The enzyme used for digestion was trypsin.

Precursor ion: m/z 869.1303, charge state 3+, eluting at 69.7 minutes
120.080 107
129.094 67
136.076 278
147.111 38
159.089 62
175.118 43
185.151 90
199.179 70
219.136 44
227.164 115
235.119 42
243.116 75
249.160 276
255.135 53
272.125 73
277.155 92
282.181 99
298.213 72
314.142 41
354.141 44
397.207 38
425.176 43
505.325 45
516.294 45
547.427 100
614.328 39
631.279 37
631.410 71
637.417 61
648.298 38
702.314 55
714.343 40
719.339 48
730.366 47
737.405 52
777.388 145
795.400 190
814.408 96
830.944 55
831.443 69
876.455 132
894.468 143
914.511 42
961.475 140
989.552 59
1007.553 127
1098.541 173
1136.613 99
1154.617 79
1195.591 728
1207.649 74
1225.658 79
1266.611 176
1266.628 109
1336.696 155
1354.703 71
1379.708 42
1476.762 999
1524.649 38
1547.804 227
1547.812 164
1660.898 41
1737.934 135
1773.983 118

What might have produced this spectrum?
YIENQALLLAPIAPHFAEYIYR
Confidence in the match: almost certain, 99%

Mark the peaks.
{"imm. F": 120.080, "imm. Y": 136.076, "y1": 175.118, "PH internal": 235.119, "a2": 249.160, "b2": 277.155, "LAP internal": 282.181, "ALL internal": 298.213, "PIAPH internal": 516.294, "y4": 614.328, "b5-NH3": 631.279, "b5": 648.298, "b6-NH3": 702.314, "b6": 719.339, "y12-NH3++": 730.366, "y6": 814.408, "y14++": 830.944, "y14++ M+1": 831.443, "y7": 961.475, "y8": 1098.541, "y9": 1195.591, "y10": 1266.628, "y11": 1379.708, "y12": 1476.762, "y13": 1547.804, "y14": 1660.898, "y15": 1773.983}

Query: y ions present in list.
y1, y4, y6, y7, y8, y9, y10, y11, y12, y13, y14 and y15.

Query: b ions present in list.
b2, b5 and b6.